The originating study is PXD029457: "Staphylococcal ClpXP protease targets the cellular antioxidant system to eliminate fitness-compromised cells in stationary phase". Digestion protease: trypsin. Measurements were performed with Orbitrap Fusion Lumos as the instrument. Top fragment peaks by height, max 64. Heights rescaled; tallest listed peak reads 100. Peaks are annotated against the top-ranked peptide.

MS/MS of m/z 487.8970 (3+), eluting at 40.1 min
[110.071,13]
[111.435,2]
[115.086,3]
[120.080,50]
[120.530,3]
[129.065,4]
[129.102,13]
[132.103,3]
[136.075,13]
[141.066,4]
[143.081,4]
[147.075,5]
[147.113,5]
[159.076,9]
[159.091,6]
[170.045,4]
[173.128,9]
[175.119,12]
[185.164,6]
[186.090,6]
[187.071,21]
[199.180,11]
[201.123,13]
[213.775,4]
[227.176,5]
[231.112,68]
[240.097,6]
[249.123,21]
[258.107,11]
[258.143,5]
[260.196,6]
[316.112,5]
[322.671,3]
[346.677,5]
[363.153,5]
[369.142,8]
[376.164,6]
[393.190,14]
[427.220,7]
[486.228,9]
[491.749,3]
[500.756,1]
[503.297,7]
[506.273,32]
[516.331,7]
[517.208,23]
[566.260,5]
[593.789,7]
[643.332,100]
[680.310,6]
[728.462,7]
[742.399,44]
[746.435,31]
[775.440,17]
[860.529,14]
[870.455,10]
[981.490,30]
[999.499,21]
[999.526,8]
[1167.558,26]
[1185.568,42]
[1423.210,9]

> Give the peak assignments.
110.071 -> imm. H; 120.080 -> imm. F; 159.076 -> internal-GE-28; 159.091 -> imm. W; 175.119 -> y1; 187.071 -> internal-GE; 240.097 -> internal-EQ-18; 249.123 -> a2; 258.107 -> internal-EQ; 316.112 -> internal-GEE; 376.164 -> y2-17; 393.190 -> y2; 427.220 -> y6-17^2; 506.273 -> y3; 643.332 -> y4; 742.399 -> y5; 870.455 -> y6; 981.490 -> y7-18; 999.499 -> y7; 1167.558 -> y9-18; 1185.568 -> y9

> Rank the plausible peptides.
1. EFGEEQVHIW(+31.99)R [90%]

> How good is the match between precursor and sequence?
Theory gives m/z 487.8968; the error is then +0.5 ppm.

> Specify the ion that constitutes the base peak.
The identity of the m/z 643.332 peak is y4: the last 4 residues (HIWR), charge 1+.

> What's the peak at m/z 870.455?
m/z 870.455 is assigned as y6, that is, the last 6 residues (QVHIWR), charge 1+.